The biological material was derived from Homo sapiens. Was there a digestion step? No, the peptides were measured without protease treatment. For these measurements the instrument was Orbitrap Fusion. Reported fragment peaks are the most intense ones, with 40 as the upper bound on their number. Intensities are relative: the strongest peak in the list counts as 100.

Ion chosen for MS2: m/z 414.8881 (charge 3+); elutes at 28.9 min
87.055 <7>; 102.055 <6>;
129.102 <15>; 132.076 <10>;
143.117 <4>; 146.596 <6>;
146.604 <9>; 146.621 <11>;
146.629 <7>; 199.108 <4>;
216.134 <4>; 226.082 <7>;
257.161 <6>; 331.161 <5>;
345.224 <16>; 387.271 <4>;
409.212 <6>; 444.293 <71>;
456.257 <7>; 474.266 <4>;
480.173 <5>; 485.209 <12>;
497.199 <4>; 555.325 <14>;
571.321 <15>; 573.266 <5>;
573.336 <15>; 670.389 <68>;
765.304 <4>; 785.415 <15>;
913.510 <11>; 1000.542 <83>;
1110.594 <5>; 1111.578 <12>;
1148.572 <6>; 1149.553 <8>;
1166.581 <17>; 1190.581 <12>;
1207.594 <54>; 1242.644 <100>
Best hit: NQSKDPEGLRV
Confidence in the match: firm
PTMs: none | Calculated mass: 1241.6364 Da | Error: +4.9 ppm | Observed mass: 1241.642 Da | Order not fixed by the main ion series: N1-Q2, L9-V11
Peak assignments: p+ at 1242.64, y9+ at 1000.54, y4+ at 444.29, y6+ at 670.39, y5+ at 573.34, y7+ at 785.42, y5-H2O+ at 555.33, y10-NH3+ at 1111.58, y8+ at 913.51, a1+ at 87.06, b2-NH3+ at 226.08, internal EGLR at 456.26, p-NH3+++ at 409.21, y2-NH3+ at 257.16, imm. E at 102.06, b5+ at 573.27, internal SKD at 331.16, y10-H2O+ at 1110.59, y3+ at 387.27, internal SK at 216.13